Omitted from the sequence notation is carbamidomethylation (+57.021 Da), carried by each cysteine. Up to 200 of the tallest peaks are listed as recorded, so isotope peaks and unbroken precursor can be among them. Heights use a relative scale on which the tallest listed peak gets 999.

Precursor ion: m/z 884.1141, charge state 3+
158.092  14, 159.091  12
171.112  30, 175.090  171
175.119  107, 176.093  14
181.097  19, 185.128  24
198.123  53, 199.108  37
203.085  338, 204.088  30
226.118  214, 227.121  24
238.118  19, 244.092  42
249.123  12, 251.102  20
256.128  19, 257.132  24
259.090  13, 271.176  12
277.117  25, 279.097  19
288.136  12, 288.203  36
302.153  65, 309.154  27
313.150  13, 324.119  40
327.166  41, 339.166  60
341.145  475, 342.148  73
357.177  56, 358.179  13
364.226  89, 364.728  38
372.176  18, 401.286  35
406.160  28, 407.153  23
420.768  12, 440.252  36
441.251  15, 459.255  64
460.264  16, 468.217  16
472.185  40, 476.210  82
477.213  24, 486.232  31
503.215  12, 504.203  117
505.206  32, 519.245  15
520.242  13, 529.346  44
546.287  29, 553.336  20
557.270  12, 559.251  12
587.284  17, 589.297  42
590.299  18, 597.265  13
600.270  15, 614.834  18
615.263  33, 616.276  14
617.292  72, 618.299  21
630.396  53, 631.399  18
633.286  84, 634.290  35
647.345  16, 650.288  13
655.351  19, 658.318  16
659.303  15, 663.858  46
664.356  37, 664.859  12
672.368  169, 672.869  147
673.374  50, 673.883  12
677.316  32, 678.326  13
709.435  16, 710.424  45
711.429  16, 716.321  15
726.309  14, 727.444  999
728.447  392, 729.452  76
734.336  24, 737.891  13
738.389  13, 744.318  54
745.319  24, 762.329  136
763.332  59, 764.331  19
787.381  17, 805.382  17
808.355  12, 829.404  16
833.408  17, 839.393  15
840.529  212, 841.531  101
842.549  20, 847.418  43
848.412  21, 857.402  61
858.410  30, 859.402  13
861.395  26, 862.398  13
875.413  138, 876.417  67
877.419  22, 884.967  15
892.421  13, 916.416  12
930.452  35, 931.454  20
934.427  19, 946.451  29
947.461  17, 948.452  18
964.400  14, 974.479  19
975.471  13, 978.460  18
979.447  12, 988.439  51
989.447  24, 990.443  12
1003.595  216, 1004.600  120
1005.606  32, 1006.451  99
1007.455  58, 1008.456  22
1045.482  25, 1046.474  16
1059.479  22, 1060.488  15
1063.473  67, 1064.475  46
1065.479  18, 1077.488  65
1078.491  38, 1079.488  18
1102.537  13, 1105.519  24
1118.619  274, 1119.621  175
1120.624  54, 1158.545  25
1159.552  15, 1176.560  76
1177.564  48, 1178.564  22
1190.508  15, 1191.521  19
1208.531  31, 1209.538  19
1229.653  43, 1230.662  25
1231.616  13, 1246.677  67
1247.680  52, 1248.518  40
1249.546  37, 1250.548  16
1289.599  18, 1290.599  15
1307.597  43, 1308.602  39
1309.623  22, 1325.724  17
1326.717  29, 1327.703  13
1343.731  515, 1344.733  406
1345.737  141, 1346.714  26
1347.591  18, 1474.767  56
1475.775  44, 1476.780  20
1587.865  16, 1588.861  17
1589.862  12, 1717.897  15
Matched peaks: 175.119 [y1 +R], 288.203 [y2 +L], 401.286 [y3 +L], 529.346 [y4 +Q], 630.396 [y5 +T], 727.444 [y6 +P], 364.226 [y6++], 840.529 [y7 +L], 420.768 [y7++], 1003.595 [y8 +Y], 1118.619 [y9 +D], 1246.677 [y10 +Q], 1343.731 [y11 +P], 672.368 [y11++], 1474.767 [y12 +M], 737.891 [y12++], 1587.865 [y13 +L], 203.085 [b2 +AM], 302.153 [b3 +V], 557.270 [b6 +PTG], 658.318 [b7 +T], 805.382 [b8 +F], 934.427 [b9 +E], 1063.473 [b10 +E], 1176.560 [b11 +L], 1307.597 [b12 +M], 158.092 [y1-NH3], 271.176 [y2-NH3], 709.435 [y6-H2O], 710.424 [y6-NH3], 1229.653 [y10-NH3], 614.834 [y10-H2O++], 1325.724 [y11-H2O], 663.858 [y11-NH3++], 787.381 [b8-H2O], 916.416 [b9-H2O], 1158.545 [b11-H2O], 1289.599 [b12-H2O], 175.090 [a2], 171.112 [internal PT-CO], 181.097 [internal PT-H2O], 198.123 [internal PQ-CO], 199.108 [internal PT], 226.118 [internal PQ], 238.118 [internal PTG-H2O], 244.092 [internal QD], 249.123 [internal TF], 251.102 [internal DY-CO], 256.128 [internal PTG], 259.090 [internal EE], 277.117 [internal FE], 279.097 [internal DY], 309.154 [internal PTQ-H2O], 327.166 [internal PTQ], 341.145 [internal PQD], 357.177 [internal PTGT], 372.176 [internal EEL], 406.160 [internal FEE], 407.153 [internal QDY], 440.252 [internal LPTQ], 472.185 [internal MPQD], 503.215 [internal EELM], 519.245 [internal FEEL], 520.242 [internal QDYL], 553.336 [internal PTQLL], 617.292 [internal PQDYL], 633.286 [internal PTGTFE], 176.093 [a2 isotope], 204.088 [b2 isotope], 227.121 [internal PQ isotope], 342.148 [internal PQD isotope], 358.179 [internal PTGT isotope], 364.728 [y6++ isotope], 441.251 [internal LPTQ isotope], 618.299 [internal PQDYL isotope], 631.399 [y5 isotope], 634.290 [internal PTGTFE isotope], 664.356 [y11-NH3++ isotope], 664.859 [y11-NH3++ 2nd isotope], 672.869 [y11++ isotope], 673.374 [y11++ 2nd isotope], 711.429 [y6-NH3 isotope], 728.447 [y6 isotope], 729.452 [y6 2nd isotope], 738.389 [y12++ isotope], 841.531 [y7 isotope], 1004.600 [y8 isotope], 1005.606 [y8 2nd isotope], 1064.475 [b10 isotope], 1065.479 [b10 2nd isotope], 1119.621 [y9 isotope], 1120.624 [y9 2nd isotope], 1159.552 [b11-H2O isotope], 1177.564 [b11 isotope], 1178.564 [b11 2nd isotope], 1230.662 [y10-NH3 isotope], 1247.680 [y10 isotope], 1290.599 [b12-H2O isotope], 1308.602 [b12 isotope], 1344.733 [y11 isotope], 1345.737 [y11 2nd isotope], 1475.775 [y12 isotope], 1476.780 [y12 2nd isotope], 1588.861 [y13 isotope], 1589.862 [y13 2nd isotope]
Proposed peptide: AMVPTGTFEELMPQDYLPTQLLR
Assignment confidence: 99%
Also possible: none close
Modified residues: none; Calculated mass: 2649.3182 Da; Intensity explained: 74%; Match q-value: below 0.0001; Protein match: Na(+)-translocating NADH-quinone reductase subunit A (nqrA, Q5LLJ1); Protein positions: 374-396; Neutral mass: 2649.320 Da
Another precursor seems to contribute: IAVSLAEGTQMNAIGGADDWTSPGGTK (3+, m/z 883.09): 185.128 [b2], 459.255 [y5], 546.287 [y6], 833.408 [y8], 1191.521 [y12]

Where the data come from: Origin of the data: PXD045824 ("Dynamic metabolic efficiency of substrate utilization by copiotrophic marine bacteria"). Organisms in this study: Alteromonas macleodii and Ruegeria pomeroyi DSS-3. Sample conditions: strain: DSS-3; material: cells; medium: glucose + acetate. Protease used: trypsin. Which instrument? Orbitrap Fusion.